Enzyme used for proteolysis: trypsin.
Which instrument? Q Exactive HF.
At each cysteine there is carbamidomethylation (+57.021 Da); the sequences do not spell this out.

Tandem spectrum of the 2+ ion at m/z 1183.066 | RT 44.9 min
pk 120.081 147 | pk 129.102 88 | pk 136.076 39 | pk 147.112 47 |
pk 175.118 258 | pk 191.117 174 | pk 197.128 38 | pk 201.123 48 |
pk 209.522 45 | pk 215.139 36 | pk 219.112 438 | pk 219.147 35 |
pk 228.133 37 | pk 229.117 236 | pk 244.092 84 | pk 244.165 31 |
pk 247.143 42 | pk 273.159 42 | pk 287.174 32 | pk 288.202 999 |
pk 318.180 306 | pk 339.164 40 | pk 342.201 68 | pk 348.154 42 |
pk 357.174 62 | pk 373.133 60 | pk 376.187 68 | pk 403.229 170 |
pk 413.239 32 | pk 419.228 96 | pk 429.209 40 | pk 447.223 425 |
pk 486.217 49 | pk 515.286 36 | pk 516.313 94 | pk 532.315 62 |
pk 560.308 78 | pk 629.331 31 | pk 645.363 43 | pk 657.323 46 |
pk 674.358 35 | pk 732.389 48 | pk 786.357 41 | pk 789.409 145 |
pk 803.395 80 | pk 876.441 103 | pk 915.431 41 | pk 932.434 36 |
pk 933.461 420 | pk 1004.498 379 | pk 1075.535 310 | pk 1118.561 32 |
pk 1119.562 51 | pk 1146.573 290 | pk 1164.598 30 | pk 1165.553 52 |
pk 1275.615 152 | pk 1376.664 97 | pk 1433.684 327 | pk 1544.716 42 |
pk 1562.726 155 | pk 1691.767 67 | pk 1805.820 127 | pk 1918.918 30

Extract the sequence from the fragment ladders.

The precursor is at m/z 1183.066, its charge is 2+, and its neutral mass is 2364.117 Da.

y ladder as read from the C-terminus, with water plus a proton (19.018) as the base:
y1 175.118: +156.100 = R
y2 288.202: +113.084 = L/I
y3 403.229: +115.027 = D
y4 516.313: +113.084 = L/I
y6 732.389: +216.076 = a gap that may be D + T, or E + S (this step gives no order)
y7 789.409: +57.020 = G
y8 876.441: +87.032 = S
y9 933.461: +57.020 = G
y10 1004.498: +71.037 = A
y11 1075.535: +71.037 = A
y12 1146.573: +71.038 = A
y13 1275.615: +129.042 = E
y14 1376.664: +101.049 = T
y15 1433.684: +57.020 = G
y16 1562.726: +129.042 = possibly E
y17 1691.767: +129.041 = E
y18 1805.820: +114.053 = N
The last y ion falls 559.30 short of MH+, which corresponds to unidentified residues

b series from the N-terminal end, starting value H+ (1.007):
b2 219.112: +218.105 = a gap that may be A + F (this step gives no order)
b3 318.180: +99.068 = V
b4 447.223: +129.043 = E
b5 560.308: +113.085 = L/I
b7 803.395: +243.087 = a gap that may be D + Q, or E + N, or G + W (this step gives no order)
b8 932.434: +129.039 = possibly E

From these steps alone: [218.105]VELNE[129.039]GTEAAAGSG[216.076]LDLR. Mass does not tell L from I, so L stands for either.

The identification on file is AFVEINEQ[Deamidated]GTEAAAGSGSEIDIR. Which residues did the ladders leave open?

- AF: calculated 218.106, observed 218.105
- Q[Deamidated]: calculated 129.043, observed 129.039
- SE: calculated 216.075, observed 216.076
Peptide mass: 2364.108 Da (calculated).

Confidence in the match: high, 99%
Ion assignments: 175.12 [y1]; 288.20 [y2]; 403.23 [y3]; 516.31 [y4]; 732.39 [y6]; 789.41 [y7]; 876.44 [y8]; 933.46 [y9]; 1004.50 [y10]; 1075.54 [y11]; 1146.57 [y12]; 1275.62 [y13]; 1376.66 [y14]; 1433.68 [y15]; 1562.73 [y16]; 1691.77 [y17]; 1805.82 [y18]; 219.11 [b2]; 318.18 [b3]; 447.22 [b4]; 560.31 [b5]; 803.40 [b7]; 932.43 [b8]; 1544.72 [y16-H2O]; 429.21 [b4-H2O]; 657.32 [b6-NH3]; 786.36 [b7-NH3]; 191.12 [a2]; 419.23 [a4]; 532.32 [a5]; 201.12 [internal VE-CO]; 219.15 [internal FV-CO]; 228.13 [internal IN]; 229.12 [internal VE]; 244.09 [internal NE]; 247.14 [internal FV]; 339.16 [internal EIN-H2O]; 342.20 [internal VEI]; 357.17 [internal EIN]; 373.13 [internal NEQ[Deamidated]]; 376.19 [internal FVE]; 486.22 [internal EINE]; 120.08 [imm(F)]